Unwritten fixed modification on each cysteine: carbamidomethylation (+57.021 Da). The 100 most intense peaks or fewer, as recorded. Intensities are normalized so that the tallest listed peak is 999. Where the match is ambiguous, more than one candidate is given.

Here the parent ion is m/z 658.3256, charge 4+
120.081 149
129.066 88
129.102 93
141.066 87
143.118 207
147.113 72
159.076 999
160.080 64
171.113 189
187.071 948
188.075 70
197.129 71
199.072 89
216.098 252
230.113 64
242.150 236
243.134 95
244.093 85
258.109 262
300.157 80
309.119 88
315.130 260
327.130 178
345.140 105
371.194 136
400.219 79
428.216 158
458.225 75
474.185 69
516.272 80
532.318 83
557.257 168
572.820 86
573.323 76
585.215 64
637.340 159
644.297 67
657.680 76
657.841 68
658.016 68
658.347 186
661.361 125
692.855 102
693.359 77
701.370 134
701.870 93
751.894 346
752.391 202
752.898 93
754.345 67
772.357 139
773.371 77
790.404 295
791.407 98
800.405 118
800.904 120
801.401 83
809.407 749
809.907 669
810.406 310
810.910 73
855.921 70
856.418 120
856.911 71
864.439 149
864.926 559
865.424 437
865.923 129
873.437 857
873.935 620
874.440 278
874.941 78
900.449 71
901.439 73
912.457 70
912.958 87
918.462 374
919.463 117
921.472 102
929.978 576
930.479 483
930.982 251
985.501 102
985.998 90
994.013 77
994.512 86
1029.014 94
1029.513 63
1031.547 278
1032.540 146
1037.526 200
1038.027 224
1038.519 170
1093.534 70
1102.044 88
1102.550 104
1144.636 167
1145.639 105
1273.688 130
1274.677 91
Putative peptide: DAAGLESQLQDTQELLQEETRQK
Confidence: firm
Modified residues: none
Molecular formula: C108H180N32O44
Calculated monoisotopic mass: 2629.2831 Da
Cleavages seen: 19 of 22
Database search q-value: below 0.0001
Source protein: Myosin-10 (Myh10, Q61879)
Peak assignments:
AG internal	129.066
y1-H2O	129.102
GL-CO internal	143.118
y1	147.113
a2	159.076
a2 iso1	160.080
GL internal	171.113
b2	187.071
b2 iso1	188.075
SQ internal	216.098
a3	230.113
QL internal	242.150
LE internal	243.134
QD internal	244.093
b3	258.109
GLE internal	300.157
b4	315.130
ESQ-H2O internal	327.130
ESQ internal	345.140
QEL internal	371.194
a5	400.219
b5	428.216
LESQ internal	458.225
DTQE internal	474.185
y8^2+	516.272
y4	532.318
b6	557.257
y9^2+	572.820
y9^2+ iso1	573.323
y10^2+	637.340
y5	661.361
y11-NH3^2+	692.855
y11-NH3^2+ iso1	693.359
y11^2+	701.370
y11^2+ iso1	701.870
y12^2+	751.894
y12^2+ iso1	752.391
y12^2+ iso2	752.898
b8-H2O	754.345
y6-NH3	773.371
y6	790.404
y6 iso1	791.407
y13-H2O^2+	800.405
y13-H2O^2+ iso1	800.904
y13-H2O^2+ iso2	801.401
y13^2+	809.407
y13^2+ iso1	809.907
y13^2+ iso2	810.406
y13^2+ iso3	810.910
y14-H2O^2+	864.439
y14-NH3^2+	864.926
y14-NH3^2+ iso1	865.424
y14-NH3^2+ iso2	865.923
y14^2+	873.437
y14^2+ iso1	873.935
y14^2+ iso2	874.440
y14^2+ iso3	874.941
y7-H2O	900.449
y7-NH3	901.439
y7	918.462
y7 iso1	919.463
y15-NH3^2+	921.472
y15^2+	929.978
y15^2+ iso1	930.479
y15^2+ iso2	930.982
y16-NH3^2+	985.501
y16-NH3^2+ iso1	985.998
y16^2+	994.013
y16^2+ iso1	994.512
y17-NH3^2+	1029.014
y17-NH3^2+ iso1	1029.513
y8	1031.547
y17^2+	1037.526
y17^2+ iso1	1038.027
y18-NH3^2+	1093.534
y18^2+	1102.044
y18^2+ iso1	1102.550
y9	1144.636
y9 iso1	1145.639
y10	1273.688

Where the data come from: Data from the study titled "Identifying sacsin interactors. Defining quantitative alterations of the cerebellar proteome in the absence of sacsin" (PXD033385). Organisms in this study: Homo sapiens and Mus musculus. Conditions of this sample: strain: C57BL/6; material: cerebellum; genotype: wild type; extract: whole tissue lysate (8 M urea); method: Orbitrap Exploris 480. Digested with trypsin. How were the ions fragmented? By HCD.